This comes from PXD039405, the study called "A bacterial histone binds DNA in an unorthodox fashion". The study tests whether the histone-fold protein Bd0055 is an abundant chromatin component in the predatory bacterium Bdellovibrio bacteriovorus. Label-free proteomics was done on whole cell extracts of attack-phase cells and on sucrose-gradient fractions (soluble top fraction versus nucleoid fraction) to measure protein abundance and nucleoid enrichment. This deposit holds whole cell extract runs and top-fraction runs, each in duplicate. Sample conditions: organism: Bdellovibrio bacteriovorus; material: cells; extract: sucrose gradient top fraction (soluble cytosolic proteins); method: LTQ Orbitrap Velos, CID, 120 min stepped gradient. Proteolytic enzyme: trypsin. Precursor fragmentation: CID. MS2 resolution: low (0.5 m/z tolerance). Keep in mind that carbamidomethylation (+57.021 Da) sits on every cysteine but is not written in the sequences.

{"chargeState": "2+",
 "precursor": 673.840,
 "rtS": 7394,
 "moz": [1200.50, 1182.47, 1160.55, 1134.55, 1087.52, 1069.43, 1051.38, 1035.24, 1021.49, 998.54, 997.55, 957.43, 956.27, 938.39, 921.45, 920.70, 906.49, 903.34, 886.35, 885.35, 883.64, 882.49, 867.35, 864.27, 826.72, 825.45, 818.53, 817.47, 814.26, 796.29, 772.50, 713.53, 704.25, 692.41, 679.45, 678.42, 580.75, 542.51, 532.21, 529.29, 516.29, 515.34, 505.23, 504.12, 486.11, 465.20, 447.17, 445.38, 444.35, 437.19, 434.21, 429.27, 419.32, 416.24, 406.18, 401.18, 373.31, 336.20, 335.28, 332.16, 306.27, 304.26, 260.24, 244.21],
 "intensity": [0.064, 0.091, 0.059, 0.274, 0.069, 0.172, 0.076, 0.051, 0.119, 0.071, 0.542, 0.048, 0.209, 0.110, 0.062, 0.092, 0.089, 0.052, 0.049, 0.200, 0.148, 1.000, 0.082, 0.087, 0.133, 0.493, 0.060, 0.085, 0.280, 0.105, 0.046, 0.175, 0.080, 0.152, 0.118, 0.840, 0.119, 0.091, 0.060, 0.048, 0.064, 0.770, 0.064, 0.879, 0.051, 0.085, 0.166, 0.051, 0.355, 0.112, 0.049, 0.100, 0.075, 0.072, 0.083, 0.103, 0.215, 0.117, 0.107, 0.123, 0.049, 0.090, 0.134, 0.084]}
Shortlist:
#1 EGYDGFYAALLK | almost certain
Formula: C64H91N13O19; Calculated mass: 1345.6554 Da; Backbone bonds with an ion: 9 of 11; Protein: RNA methyltransferase (B9G79_13155, A0A1Z3NAH0); Residues: 382-393; Protein's organism: Bdellovibrio bacteriovorus; Neutral mass: 1345.665 Da; Order not shown by the fragments: E1-G2, L11-K12
Ions assigned: 260.24 y2, 373.31 y3, 444.35 y4, 515.34 y5, 678.42 y6, 825.45 y7, 882.49 y8, 997.55 y9, 1160.55 y10, 580.75 y10^2, 465.20 b4, 903.34 b8, 1087.52 b10, 332.16 b3-18, 447.17 b4-18, 504.12 b5-18, 814.26 b7-18, 885.35 b8-18, 1069.43 b10-18, 1182.47 b11-18, 437.19 a4, 445.38 y4 13C, 505.23 b5-18 13C, 516.29 y5 13C, 679.45 y6 13C, 883.64 y8 13C, 998.54 y9 13C